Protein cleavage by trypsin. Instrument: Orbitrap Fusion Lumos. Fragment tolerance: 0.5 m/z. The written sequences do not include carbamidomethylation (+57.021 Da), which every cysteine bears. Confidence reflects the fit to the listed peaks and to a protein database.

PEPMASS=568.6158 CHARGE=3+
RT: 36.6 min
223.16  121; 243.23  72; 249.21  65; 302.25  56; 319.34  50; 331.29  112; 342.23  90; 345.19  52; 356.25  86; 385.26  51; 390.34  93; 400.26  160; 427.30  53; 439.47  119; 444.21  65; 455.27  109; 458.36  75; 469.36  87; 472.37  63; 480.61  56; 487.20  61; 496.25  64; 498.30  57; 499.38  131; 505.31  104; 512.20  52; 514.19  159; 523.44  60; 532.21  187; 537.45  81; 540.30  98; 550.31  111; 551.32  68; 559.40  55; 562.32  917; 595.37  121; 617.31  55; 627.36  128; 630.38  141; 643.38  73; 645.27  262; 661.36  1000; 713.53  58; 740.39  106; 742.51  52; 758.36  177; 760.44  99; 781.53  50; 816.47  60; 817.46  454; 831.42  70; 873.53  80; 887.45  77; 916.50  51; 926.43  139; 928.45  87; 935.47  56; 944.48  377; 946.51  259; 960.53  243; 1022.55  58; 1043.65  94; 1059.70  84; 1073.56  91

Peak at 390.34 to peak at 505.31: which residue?
Gap: 114.97 | Match: aspartate (D) | Residue mass: 115.03

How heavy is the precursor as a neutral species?
(m/z − 1.00728) × 3 = 1702.826 Da.

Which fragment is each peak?
319.34: y3; 390.34: y4; 505.31: y5; 562.32: y6; 661.36: y7; 331.29: y7(2+); 760.44: y8; 817.46: y9; 946.51: y10; 1059.70: y11; 532.21: b5; 645.27: b6; 758.36: b7; 887.45: b8; 444.21: b8(2+); 944.48: b9; 1043.65: b10; 487.20: y5-18; 643.38: y7-18; 400.26: y9-18(2+); 928.45: y10-18; 514.19: b5-18; 627.36: b6-18; 740.39: b7-18; 926.43: b9-18; 617.31: a6

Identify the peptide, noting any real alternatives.
  DGETEILEGVVGDATAK [very strong, 99%]

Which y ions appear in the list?
y3, y4, y5, y6, y7, y8, y9, y10 and y11.

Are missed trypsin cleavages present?
No site was missed.